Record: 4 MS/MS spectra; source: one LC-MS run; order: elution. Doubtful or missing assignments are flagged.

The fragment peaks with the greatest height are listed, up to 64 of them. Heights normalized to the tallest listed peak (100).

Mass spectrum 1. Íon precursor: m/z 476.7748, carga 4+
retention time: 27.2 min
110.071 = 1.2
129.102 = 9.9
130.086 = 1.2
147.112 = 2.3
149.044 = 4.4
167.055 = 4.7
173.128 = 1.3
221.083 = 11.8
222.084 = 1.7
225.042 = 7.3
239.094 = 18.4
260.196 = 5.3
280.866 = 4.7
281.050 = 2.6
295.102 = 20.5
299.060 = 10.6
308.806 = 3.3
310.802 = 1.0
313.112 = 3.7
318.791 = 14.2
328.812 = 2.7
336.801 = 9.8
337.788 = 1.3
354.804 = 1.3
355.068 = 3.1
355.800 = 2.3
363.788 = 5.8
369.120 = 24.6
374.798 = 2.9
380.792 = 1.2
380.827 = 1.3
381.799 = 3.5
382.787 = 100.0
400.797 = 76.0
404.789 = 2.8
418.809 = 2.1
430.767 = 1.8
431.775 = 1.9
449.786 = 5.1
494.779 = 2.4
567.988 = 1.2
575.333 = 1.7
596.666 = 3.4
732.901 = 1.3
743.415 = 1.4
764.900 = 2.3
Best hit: unassigned

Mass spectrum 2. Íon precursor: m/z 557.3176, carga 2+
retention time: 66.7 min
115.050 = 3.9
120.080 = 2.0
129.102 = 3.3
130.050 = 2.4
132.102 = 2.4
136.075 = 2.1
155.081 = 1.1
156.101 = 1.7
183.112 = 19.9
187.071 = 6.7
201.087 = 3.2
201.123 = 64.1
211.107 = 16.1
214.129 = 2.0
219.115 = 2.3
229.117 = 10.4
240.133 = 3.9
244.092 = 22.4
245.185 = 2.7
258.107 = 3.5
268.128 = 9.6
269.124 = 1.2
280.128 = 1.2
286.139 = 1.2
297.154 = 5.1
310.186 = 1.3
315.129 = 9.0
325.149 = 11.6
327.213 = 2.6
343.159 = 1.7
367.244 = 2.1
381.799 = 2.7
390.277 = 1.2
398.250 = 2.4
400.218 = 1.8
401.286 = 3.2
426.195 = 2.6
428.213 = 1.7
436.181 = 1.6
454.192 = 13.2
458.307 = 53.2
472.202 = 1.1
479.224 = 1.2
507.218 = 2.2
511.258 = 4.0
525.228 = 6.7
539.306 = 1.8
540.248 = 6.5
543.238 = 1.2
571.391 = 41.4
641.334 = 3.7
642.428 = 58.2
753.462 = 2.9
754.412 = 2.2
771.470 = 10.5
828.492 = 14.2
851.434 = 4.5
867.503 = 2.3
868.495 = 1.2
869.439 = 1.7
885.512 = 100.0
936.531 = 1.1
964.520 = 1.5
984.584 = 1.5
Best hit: EVGGEALGRLL, secure
Matched peaks:
115.050 → int GG
132.102 → y1+
187.071 → int GE
201.087 → int EA
201.123 → a2+
211.107 → b2-H2O+
214.129 → int GR
229.117 → b2+
244.092 → int GGE
245.185 → y2+
258.107 → int GEA
268.128 → b3-H2O+
286.139 → b3+
315.129 → int GGEA
325.149 → b4-H2O+
327.213 → int LGR
343.159 → b4+
398.250 → int ALGR
401.286 → y3+
454.192 → b5-H2O+
458.307 → y4+
472.202 → b5+
525.228 → b6-H2O+
543.238 → b6+
571.391 → y5+
642.428 → y6+
753.462 → y7-H2O+
771.470 → y7+
828.492 → y8+
851.434 → b9-H2O+
867.503 → y9-H2O+
869.439 → b9+
885.512 → y9+
964.520 → b10-H2O+
984.584 → y10+

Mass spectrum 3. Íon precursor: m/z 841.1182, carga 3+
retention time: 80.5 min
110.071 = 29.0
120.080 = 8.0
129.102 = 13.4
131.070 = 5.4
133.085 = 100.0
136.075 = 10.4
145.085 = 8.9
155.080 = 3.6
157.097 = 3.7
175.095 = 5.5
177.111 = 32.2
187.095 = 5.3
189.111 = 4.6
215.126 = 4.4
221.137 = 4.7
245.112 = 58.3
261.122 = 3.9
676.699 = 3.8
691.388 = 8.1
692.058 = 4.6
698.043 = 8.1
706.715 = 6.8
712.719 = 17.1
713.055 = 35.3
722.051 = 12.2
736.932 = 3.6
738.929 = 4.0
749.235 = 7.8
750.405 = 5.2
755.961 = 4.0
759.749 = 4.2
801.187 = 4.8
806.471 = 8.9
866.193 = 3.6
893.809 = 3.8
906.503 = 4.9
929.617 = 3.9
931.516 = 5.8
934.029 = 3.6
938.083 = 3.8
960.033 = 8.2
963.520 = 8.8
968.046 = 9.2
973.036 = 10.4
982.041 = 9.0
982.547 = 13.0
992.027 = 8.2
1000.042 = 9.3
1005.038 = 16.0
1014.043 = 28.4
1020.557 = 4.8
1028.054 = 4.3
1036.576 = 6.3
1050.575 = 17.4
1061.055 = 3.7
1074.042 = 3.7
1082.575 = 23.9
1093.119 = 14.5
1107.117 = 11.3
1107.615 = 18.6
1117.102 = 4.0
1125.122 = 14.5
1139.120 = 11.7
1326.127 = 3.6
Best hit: YPVPLIRRAWELGLM[Oxidation]NTHIPE, probable
Matched peaks:
110.071 → imm. H
136.075 → imm. Y
245.112 → y2+
261.122 → b2+
691.388 → b11++
738.929 → b12-H2O++
906.503 → b15++
963.520 → b16++
1005.038 → b17-H2O++
1014.043 → b17++
1082.575 → b18++
1139.120 → b19++

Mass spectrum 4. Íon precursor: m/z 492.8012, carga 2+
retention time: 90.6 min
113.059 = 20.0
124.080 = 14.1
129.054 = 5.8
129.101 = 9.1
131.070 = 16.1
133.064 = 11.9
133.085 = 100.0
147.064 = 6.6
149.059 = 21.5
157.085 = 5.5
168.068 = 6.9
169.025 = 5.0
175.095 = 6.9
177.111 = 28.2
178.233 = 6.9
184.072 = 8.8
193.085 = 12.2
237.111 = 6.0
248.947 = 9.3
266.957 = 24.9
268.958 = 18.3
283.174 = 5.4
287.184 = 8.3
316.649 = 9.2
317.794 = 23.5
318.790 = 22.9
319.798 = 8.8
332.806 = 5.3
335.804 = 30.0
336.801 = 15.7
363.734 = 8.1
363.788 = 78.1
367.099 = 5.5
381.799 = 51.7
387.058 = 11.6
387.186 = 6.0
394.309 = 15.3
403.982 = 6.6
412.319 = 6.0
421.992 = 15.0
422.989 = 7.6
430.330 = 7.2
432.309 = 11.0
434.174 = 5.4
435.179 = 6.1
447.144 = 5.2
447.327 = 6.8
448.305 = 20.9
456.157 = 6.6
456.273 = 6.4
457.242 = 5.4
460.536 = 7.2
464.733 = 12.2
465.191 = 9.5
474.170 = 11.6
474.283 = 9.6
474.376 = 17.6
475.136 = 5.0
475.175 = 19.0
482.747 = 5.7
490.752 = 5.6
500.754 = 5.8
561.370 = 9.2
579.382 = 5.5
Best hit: unassigned

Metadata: The sample was taken from Homo sapiens. HLA ligandomics of clear cell renal cell carcinoma tumors, paired non-tumor kidney tissue and benign tissues was used to find tumor-exclusive HLA-presented peptides. These were intersected with ccRCC-enriched pathway genes from transcriptomics to propose immunotherapy targets. Sample details: material: tumor tissue; clinical group: clear cell renal cell carcinoma; extract: HLA class II peptides (Tü39 and L243 immunoprecipitation). There was no protease digestion in this experiment. Instrument = LTQ Orbitrap; fragmentation = HCD.